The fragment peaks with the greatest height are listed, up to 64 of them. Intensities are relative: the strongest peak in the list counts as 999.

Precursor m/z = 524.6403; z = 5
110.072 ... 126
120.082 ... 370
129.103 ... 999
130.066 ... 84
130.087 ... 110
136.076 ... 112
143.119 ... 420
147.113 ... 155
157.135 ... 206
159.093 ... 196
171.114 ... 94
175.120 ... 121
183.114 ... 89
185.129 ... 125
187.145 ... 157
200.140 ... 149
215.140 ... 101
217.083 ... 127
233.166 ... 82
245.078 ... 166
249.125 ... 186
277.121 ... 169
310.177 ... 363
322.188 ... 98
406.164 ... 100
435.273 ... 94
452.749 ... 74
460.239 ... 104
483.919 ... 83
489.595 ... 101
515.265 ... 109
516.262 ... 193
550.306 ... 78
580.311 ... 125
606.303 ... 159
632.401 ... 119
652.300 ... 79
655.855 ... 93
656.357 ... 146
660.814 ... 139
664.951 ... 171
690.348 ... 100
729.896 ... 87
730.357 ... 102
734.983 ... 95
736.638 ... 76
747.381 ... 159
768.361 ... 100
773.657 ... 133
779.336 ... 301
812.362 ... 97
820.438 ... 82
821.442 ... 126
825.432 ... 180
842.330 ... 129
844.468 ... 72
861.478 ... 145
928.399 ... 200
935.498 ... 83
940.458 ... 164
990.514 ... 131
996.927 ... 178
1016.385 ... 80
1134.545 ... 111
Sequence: IAVDEVHC(+57.02)C(+57.02)SQWGHDFRPDYK - 0.99
PTMs: carbamidomethylation on C8 and carbamidomethylation on C9 | Elemental formula: C114H163N33O35S2 | Share of listed intensity explained: 48% | Bond coverage: 11 of 20 | Species: Homo sapiens
Ions assigned: [(110.07, "imm. H"), (120.08, "imm. F"), (129.10, "y1-H2O+"), (130.09, "y1-NH3+"), (136.08, "imm. Y"), (147.11, "y1+"), (157.14, "a2+"), (159.09, "imm. W"), (185.13, "b2+"), (310.18, "y2+"), (516.26, "int DFRP"), (652.30, "y10-NH3++"), (660.81, "y10++"), (664.95, "y15+++"), (768.36, "y12++"), (779.34, "y18+++"), (812.36, "y19+++"), (825.43, "y6+"), (928.40, "y14++"), (940.46, "y7+"), (996.93, "y15++"), (1134.55, "y9+")]

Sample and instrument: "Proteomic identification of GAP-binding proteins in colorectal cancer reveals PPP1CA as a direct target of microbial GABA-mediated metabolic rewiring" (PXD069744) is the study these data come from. Taxon: Homo sapiens. Experimental condition: strain: RKO; material: cell lysate; health: colorectal cancer; treatment: glyceraldehyde 3-phosphate. Protein cleavage by trypsin. Measured on Orbitrap Fusion Lumos (HCD).